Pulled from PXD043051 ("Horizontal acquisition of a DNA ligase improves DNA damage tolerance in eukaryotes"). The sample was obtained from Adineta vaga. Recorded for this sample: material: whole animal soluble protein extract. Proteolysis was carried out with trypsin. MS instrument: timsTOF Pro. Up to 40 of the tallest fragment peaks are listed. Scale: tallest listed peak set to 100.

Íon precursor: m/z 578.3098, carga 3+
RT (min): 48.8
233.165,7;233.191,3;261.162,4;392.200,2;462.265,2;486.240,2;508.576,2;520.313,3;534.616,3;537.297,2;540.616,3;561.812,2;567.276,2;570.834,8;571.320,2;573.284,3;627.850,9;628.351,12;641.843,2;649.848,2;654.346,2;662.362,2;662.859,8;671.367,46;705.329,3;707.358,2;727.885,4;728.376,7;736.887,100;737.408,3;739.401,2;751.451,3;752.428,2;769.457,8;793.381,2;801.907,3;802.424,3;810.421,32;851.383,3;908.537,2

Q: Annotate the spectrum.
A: {"233.165": "a2", "261.162": "b2", "392.200": "b3", "462.265": "y4", "486.240": "int NTNR", "540.616": "y14^3", "570.834": "y10^2", "627.850": "y11^2", "628.351": "y11^2 M+1", "662.362": "y12-H2O^2", "662.859": "y12-NH3^2", "671.367": "y12^2", "727.885": "b13-NH3^2", "728.376": "y13-NH3^2", "736.887": "y13^2", "751.451": "y7-H2O", "752.428": "y7-NH3", "769.457": "y7", "801.907": "y14-NH3^2", "810.421": "y14^2", "908.537": "y8-NH3"}

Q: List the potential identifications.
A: LFMSNTNRPPLSLSR (high)